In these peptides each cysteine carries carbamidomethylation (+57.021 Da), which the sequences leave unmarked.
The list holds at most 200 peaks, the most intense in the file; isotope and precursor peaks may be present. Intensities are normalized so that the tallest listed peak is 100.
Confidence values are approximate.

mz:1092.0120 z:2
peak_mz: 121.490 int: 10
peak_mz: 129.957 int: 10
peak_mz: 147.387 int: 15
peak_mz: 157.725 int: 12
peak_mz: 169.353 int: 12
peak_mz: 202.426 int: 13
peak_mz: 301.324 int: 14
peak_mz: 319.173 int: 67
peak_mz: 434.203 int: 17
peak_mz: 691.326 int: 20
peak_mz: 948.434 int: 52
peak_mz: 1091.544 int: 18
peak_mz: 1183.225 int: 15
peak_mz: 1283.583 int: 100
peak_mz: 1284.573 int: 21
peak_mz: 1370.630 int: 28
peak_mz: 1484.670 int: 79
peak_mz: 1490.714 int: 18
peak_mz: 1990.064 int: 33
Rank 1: LSSPGGSLNSPSSTGYGSIN(+0.98)GSR
Assignment confidence: strong, 90%
Elemental formula: C89H143N27O37 | Precursor mass error: -2.0 ppm | Backbone bonds with an ion: 7 of 22 | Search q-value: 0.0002 | Observed mass: 2182.009 Da
Fragment assignments: 319.17 y3, 434.20 y4, 691.33 y7, 948.43 y20²⁺, 1283.58 y13, 1370.63 y14, 1484.67 y15

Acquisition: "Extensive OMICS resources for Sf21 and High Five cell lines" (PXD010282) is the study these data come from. Species in the dataset: Spodoptera frugiperda and Trichoplusia ni. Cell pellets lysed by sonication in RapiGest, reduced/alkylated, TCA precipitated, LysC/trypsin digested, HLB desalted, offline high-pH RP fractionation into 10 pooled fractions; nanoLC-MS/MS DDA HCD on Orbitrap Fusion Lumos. Experimental condition: strain: High Five; material: cells; extract: tryptic peptides, high pH reversed-phase prefractionated; method: MaxQuant Andromeda peak list, HCD FTMS. Proteolytic enzyme: trypsin. Peaks come from MaxQuant's processed lists, in which most multiply charged fragments are given as 1+.